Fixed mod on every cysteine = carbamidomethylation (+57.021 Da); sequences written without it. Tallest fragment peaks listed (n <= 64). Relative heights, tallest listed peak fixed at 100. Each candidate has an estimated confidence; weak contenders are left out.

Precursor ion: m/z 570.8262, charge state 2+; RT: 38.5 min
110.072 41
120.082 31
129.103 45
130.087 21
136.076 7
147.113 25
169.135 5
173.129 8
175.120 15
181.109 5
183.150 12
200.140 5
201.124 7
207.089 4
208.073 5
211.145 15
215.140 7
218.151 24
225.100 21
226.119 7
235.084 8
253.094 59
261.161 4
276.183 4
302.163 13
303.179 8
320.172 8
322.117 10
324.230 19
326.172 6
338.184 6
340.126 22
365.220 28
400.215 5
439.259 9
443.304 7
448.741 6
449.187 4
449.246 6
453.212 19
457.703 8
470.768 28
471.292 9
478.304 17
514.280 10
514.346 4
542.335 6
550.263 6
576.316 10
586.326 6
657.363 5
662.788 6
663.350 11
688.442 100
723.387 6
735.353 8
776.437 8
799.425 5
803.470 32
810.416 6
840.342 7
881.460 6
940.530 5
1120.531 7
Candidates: {"LSHDPILFAK": 0.99}
Mods: none
Mass error: +3.5 ppm
Intensity explained: 77%
Backbone bonds with an ion: 9 of 9
Source protein: THO complex subunit 2 (THOC2, Q8NI27)
Residues: 442-451
Precursor neutral mass: 1139.638 Da
Residues whose order the peaks leave open: none
Peak labels: 110.072: imm. H; 120.082: imm. F; 129.103: y1-H2O; 130.087: y1-NH3; 147.113: y1; 173.129: a2; 183.150: internal-PI-CO; 200.140: y2-H2O; 201.124: b2; 207.089: internal-SH-H2O; 211.145: internal-PI; 218.151: y2; 225.100: internal-SH; 253.094: internal-HD; 261.161: internal-LF; 320.172: b3-H2O; 322.117: internal-SHD-H2O; 324.230: internal-PIL; 326.172: internal-DPI; 338.184: b3; 340.126: internal-SHD; 365.220: y3; 439.259: internal-DPIL; 453.212: b4; 470.768: y8^2; 478.304: y4; 514.280: y9^2; 542.335: internal-PILFA; 550.263: b5; 663.350: b6; 688.442: y6; 776.437: b7; 803.470: y7; 940.530: y8

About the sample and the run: The sample under study is from Homo sapiens. Fragmentation was done with HCD.